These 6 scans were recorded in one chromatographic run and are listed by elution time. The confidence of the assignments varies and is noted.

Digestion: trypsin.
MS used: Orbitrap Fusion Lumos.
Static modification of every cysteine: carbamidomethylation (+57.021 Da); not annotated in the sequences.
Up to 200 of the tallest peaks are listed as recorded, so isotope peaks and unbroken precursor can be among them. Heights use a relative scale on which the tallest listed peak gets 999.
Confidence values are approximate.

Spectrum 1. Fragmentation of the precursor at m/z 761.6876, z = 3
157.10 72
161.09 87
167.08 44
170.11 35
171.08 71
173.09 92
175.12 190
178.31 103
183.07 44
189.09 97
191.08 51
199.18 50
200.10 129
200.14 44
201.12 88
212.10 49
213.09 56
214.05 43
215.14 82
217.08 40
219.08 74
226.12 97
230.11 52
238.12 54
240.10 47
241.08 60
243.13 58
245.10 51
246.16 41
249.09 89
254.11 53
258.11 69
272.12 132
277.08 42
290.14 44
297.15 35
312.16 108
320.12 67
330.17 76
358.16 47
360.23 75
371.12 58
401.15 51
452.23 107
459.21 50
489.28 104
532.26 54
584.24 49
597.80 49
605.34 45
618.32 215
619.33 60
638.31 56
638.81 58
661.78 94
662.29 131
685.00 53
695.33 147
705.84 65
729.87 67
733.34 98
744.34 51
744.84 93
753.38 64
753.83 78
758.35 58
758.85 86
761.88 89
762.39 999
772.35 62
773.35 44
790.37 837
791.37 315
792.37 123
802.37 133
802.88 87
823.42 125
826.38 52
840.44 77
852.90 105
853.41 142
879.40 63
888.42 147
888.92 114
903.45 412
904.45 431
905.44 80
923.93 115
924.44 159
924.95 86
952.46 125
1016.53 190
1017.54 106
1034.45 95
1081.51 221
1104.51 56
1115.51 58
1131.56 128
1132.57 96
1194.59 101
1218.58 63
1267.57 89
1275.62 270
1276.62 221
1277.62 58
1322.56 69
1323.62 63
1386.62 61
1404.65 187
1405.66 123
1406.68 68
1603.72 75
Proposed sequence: TSTM(ox)AATAQEGSDLLGDEERGK, probability 99%
Theoretical neutral mass: 2282.0332 Da
Cleavages seen: 15 of 21
Peak labels: 161.09 = a2+; 171.08 = b2-H2O+; 173.09 = int(AT); 189.09 = b2+; 191.08 = int(M(ox)A-CO); 200.10 = int(AQ); 219.08 = int(M(ox)A); 230.11 = int(QE-CO); 240.10 = int(QE-H2O); 249.09 = int(TM(ox)); 258.11 = int(QE); 272.12 = b3-H2O+; 290.14 = b3+; 320.12 = int(TM(ox)A); 360.23 = y3+; 452.23 = y8++; 489.28 = y4+; 618.32 = y5+; 619.33 = y5+ isotope; 638.31 = y12++; 662.29 = b7-H2O+; 758.35 = y14-NH3++; 758.85 = y14-NH3++ isotope; 790.37 = y7+; 791.37 = y7+ isotope; 792.37 = y7+ 2nd isotope; 802.37 = y15++; 802.88 = y15++ isotope; 852.90 = y16++; 853.41 = y16++ isotope; 888.42 = y17++; 888.92 = y17++ isotope; 903.45 = y8+; 904.45 = y8+ isotope; 1016.53 = y9+; 1017.54 = y9+ isotope; 1131.56 = y10+; 1132.57 = y10+ isotope; 1218.58 = y11+; 1275.62 = y12+; 1276.62 = y12+ isotope; 1277.62 = y12+ 2nd isotope; 1404.65 = y13+; 1405.66 = y13+ isotope

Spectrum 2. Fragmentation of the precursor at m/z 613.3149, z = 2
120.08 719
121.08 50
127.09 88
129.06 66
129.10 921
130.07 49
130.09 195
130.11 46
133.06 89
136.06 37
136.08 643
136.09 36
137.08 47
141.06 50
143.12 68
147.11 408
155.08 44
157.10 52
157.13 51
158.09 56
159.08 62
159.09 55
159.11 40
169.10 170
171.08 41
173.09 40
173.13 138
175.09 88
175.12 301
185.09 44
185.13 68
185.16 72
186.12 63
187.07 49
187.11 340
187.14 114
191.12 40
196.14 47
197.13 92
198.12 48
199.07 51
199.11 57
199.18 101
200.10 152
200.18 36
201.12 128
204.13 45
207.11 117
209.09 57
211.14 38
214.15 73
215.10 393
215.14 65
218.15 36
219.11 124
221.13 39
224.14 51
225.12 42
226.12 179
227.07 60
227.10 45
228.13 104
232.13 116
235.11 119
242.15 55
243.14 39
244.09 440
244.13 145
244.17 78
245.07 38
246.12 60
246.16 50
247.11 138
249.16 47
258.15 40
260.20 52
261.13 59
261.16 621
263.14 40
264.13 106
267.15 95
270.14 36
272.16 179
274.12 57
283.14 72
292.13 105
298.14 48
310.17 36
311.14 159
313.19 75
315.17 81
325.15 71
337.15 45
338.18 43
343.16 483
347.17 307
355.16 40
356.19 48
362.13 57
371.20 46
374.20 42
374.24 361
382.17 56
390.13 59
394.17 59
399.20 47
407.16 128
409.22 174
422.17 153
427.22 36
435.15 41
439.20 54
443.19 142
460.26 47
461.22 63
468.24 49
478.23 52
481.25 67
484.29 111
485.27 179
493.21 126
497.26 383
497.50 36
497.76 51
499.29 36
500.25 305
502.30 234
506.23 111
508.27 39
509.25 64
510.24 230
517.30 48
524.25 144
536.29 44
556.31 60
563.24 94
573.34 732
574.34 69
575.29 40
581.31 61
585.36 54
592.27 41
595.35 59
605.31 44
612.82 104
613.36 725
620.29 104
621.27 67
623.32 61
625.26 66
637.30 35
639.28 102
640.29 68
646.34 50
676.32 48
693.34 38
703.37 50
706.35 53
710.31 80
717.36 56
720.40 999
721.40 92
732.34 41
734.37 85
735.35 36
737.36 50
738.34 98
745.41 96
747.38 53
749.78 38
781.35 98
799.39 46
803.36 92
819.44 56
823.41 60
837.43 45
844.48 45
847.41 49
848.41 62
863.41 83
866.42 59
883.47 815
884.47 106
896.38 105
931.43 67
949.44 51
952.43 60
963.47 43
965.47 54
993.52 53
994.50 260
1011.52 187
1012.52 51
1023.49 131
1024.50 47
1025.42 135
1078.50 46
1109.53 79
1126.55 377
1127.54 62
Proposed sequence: VDQYFAQINK, probability 99%
Theoretical neutral mass: 1224.6139 Da
Cleavages seen: 9 of 9
Peak labels: 120.08 = immonium F; 121.08 = immonium F isotope; 129.10 = y1-H2O+; 130.09 = y1-NH3+; 130.11 = y1-H2O+ isotope; 136.08 = immonium Y; 137.08 = immonium Y isotope; 147.11 = y1+; 187.11 = a2+; 191.12 = int(FA-CO); 200.10 = int(AQ); 214.15 = int(QI-CO); 215.10 = b2+; 219.11 = int(FA); 228.13 = int(IN); 242.15 = int(QI); 244.09 = int(DQ); 244.13 = y2-NH3+; 261.16 = y2+; 264.13 = int(QY-CO); 283.14 = int(YF-CO); 292.13 = int(QY); 311.14 = int(YF); 313.19 = int(AQI); 315.17 = a3+; 325.15 = b3-H2O+; 343.16 = b3+; 347.17 = int(FAQ); 356.19 = int(QIN); 374.24 = y3+; 382.17 = int(YFA); 407.16 = int(DQY); 439.20 = int(QYF); 478.23 = a4+; 484.29 = y4-H2O+; 485.27 = y4-NH3+; 502.30 = y4+; 506.23 = b4+; 510.24 = int(QYFA); 556.31 = y5-NH3+; 573.34 = y5+; 574.34 = y5+ isotope; 703.37 = y6-NH3+; 720.40 = y6+; 883.47 = y7+; 884.47 = y7+ isotope; 965.47 = b8+; 994.50 = y8-NH3+; 1011.52 = y8+; 1012.52 = y8+ isotope; 1109.53 = y9-NH3+; 1126.55 = y9+

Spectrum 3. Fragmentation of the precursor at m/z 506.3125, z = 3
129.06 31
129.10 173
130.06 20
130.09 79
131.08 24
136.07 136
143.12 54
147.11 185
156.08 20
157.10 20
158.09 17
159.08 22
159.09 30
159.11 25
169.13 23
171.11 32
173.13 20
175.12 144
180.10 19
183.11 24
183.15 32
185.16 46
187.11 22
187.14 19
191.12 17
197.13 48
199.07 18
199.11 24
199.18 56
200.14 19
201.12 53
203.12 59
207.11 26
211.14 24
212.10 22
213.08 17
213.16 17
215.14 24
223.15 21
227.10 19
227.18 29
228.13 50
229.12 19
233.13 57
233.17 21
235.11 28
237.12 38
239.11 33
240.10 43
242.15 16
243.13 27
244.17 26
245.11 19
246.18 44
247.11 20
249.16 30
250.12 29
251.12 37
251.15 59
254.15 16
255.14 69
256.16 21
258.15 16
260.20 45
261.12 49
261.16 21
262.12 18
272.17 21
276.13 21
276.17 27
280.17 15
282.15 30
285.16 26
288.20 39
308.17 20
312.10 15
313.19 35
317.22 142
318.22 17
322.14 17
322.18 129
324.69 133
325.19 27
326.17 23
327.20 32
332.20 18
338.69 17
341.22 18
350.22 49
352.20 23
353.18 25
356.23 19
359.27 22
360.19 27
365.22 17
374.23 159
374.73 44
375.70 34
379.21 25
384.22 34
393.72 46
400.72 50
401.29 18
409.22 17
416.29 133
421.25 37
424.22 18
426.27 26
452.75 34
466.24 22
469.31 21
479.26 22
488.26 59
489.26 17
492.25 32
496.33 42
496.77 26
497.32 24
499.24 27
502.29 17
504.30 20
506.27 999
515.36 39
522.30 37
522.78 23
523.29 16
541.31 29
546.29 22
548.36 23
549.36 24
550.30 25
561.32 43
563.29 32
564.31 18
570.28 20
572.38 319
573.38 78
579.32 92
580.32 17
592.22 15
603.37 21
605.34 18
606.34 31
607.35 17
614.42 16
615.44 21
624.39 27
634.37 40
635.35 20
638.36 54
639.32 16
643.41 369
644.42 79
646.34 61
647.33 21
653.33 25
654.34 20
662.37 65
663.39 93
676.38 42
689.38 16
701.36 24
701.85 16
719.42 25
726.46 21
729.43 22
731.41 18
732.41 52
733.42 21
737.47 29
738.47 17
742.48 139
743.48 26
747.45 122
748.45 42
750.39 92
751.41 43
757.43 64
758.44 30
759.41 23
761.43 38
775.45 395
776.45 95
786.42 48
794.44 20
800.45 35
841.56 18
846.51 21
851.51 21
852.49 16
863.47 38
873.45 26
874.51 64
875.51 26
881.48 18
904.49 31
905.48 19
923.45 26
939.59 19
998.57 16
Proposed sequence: IGIHTGPVVAGVVGLK, probability 99%
Theoretical neutral mass: 1515.9137 Da
Cleavages seen: 13 of 15
Peak labels: 129.10 = y1-H2O+; 130.09 = y1-NH3+; 143.12 = a2+; 147.11 = y1+; 159.11 = y3++; 171.11 = b2+; 228.13 = int(VAG); 254.15 = int(GPV); 256.16 = int(GVV); 260.20 = y2+; 313.19 = int(GVVG); 317.22 = y3+; 318.22 = y3+ isotope; 327.20 = int(VVAG); 338.69 = b7++; 416.29 = y4+; 421.25 = b4+; 504.30 = b5-H2O+; 515.36 = y5+; 522.30 = b5+; 561.32 = b6-H2O+; 572.38 = y6+; 573.38 = y6+ isotope; 579.32 = b6+; 580.32 = b6+ isotope; 643.41 = y7+; 644.42 = y7+ isotope; 676.38 = b7+; 742.48 = y8+; 743.48 = y8+ isotope; 747.45 = a8+; 748.45 = a8+ isotope; 757.43 = b8-H2O+; 758.44 = b8-H2O+ isotope; 775.45 = b8+; 776.45 = b8+ isotope; 841.56 = y9+; 874.51 = b9+; 875.51 = b9+ isotope

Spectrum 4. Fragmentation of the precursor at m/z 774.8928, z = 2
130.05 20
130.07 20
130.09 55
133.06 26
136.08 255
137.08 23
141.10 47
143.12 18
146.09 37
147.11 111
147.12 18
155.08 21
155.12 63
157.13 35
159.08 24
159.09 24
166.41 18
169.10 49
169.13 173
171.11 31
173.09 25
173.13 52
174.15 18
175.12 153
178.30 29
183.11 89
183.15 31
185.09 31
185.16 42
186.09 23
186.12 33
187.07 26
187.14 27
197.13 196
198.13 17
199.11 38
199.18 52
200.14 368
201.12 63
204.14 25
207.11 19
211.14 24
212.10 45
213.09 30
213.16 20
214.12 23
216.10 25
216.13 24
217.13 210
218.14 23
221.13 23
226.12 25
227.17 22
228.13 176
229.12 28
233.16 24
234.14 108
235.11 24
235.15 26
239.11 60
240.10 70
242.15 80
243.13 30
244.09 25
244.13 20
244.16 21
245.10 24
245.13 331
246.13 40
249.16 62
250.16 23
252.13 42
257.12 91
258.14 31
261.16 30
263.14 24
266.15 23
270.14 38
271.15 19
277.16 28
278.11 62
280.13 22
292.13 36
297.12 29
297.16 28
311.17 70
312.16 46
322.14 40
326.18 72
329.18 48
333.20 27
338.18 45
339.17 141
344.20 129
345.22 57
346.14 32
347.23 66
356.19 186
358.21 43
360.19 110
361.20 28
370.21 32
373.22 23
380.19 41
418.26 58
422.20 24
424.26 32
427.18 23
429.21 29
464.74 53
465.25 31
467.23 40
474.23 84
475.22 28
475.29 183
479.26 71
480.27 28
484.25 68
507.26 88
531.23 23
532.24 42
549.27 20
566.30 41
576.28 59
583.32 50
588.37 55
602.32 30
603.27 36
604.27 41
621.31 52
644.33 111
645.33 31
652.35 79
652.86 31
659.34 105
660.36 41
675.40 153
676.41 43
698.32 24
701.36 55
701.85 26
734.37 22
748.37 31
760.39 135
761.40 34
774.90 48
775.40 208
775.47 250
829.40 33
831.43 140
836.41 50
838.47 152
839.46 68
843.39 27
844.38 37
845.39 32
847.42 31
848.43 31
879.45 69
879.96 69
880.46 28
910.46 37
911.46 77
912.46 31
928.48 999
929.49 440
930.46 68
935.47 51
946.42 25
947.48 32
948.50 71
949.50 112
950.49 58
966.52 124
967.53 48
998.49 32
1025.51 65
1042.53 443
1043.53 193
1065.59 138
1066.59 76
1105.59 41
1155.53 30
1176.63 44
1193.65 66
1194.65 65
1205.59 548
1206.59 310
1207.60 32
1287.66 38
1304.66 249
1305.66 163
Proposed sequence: FPVYNPATGQEIGR, probability 99%
Theoretical neutral mass: 1547.7732 Da
Cleavages seen: 11 of 13
Peak labels: 136.08 = immonium Y; 137.08 = immonium Y isotope; 141.10 = int(PA-CO); 143.12 = int(IG-CO); 155.08 = int(AT-H2O); 159.08 = int(TG); 169.10 = int(PA); 169.13 = int(PV-CO); 171.11 = int(IG); 173.09 = int(AT); 175.12 = y1+; 186.09 = int(GQ); 197.13 = int(PV); 198.13 = int(PV) isotope; 212.10 = int(NP); 217.13 = a2+; 218.14 = a2+ isotope; 243.13 = int(EI); 245.13 = b2+; 246.13 = b2+ isotope; 252.13 = int(PAT-H2O); 270.14 = int(PAT); 278.11 = int(YN); 326.18 = b3-H2O+; 344.20 = b3+; 345.22 = y3+; 360.19 = int(PVY); 361.20 = int(PVY) isotope; 464.74 = y9++; 465.25 = y9++ isotope; 474.23 = int(PVYN); 479.26 = a4+; 507.26 = b4+; 602.32 = y5+; 604.27 = b5-NH3+; 621.31 = b5+; 659.34 = y6+; 701.36 = y13++; 760.39 = y7+; 761.40 = y7+ isotope; 831.43 = y8+; 911.46 = y9-NH3+; 912.46 = y9-NH3+ isotope; 928.48 = y9+; 929.49 = y9+ isotope; 1025.51 = y10-NH3+; 1042.53 = y10+; 1043.53 = y10+ isotope; 1205.59 = y11+; 1206.59 = y11+ isotope; 1207.60 = y11+ 2nd isotope; 1304.66 = y12+; 1305.66 = y12+ isotope

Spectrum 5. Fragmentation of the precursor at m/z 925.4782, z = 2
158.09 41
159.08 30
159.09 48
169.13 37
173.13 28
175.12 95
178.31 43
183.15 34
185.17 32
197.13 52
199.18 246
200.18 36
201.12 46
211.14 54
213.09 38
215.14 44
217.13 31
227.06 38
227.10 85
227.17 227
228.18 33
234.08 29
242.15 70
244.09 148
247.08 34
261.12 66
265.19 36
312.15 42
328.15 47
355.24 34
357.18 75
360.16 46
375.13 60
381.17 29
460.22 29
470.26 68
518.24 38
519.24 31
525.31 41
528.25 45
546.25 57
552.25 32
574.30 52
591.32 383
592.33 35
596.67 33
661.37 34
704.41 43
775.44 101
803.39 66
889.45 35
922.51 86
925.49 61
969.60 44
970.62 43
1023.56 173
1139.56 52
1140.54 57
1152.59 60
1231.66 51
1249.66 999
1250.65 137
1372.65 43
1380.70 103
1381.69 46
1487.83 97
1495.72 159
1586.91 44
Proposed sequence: LLQDMP(ox)DVFAIPTAFR, probability 60%; or LLQDM(ox)PDVFAIPTAFR, probability 35%
The doubt is over which residue is modified.
Peak labels for the leading candidate: 158.09 = y1-NH3+; 175.12 = y1+; 183.15 = int(IP-CO); 199.18 = a2+; 200.18 = a2+ isotope; 211.14 = int(IP); 227.17 = b2+; 228.18 = b2+ isotope; 242.15 = int(LQ); 244.09 = int(QD); 247.08 = int(DM); 328.15 = int(P(ox)DV); 355.24 = b3+; 357.18 = int(LQD); 375.13 = int(QDM); 470.26 = b4+; 546.25 = int(P(ox)DVFA); 574.30 = y5-NH3+; 591.32 = y5+; 592.33 = y5+ isotope; 704.41 = y6+; 775.44 = y7+; 803.39 = y14-H2O++; 922.51 = y8+; 1231.66 = y11-H2O+; 1249.66 = y11+; 1250.65 = y11+ isotope; 1380.70 = y12+; 1495.72 = y13+

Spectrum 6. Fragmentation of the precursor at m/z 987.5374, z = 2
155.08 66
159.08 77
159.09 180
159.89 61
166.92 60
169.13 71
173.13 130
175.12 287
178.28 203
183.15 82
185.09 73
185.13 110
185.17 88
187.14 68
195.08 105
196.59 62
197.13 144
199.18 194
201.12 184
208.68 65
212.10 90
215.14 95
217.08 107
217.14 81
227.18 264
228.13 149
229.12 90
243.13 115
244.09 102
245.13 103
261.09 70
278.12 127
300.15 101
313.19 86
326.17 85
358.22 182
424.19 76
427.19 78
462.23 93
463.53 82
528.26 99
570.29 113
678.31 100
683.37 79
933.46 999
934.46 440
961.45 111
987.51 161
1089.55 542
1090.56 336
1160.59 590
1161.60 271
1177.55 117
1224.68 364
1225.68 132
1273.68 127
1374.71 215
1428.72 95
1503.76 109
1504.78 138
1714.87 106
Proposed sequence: IIMLETIAGVPGMIAGMTR, probability 99%
Theoretical neutral mass: 1973.0512 Da
Cleavages seen: 8 of 18
Peak labels: 155.08 = int(PG); 169.13 = int(VP-CO); 175.12 = y1+; 185.13 = int(IA); 187.14 = int(TI-CO); 197.13 = int(VP); 199.18 = a2+; 215.14 = int(TI); 217.14 = int(IM-CO); 227.18 = b2+; 228.13 = int(AGV); 243.13 = int(LE); 245.13 = int(IM); 358.22 = b3+; 933.46 = y9+; 934.46 = y9+ isotope; 1089.55 = y11+; 1090.56 = y11+ isotope; 1160.59 = y12+; 1161.60 = y12+ isotope; 1273.68 = y13+; 1503.76 = y15+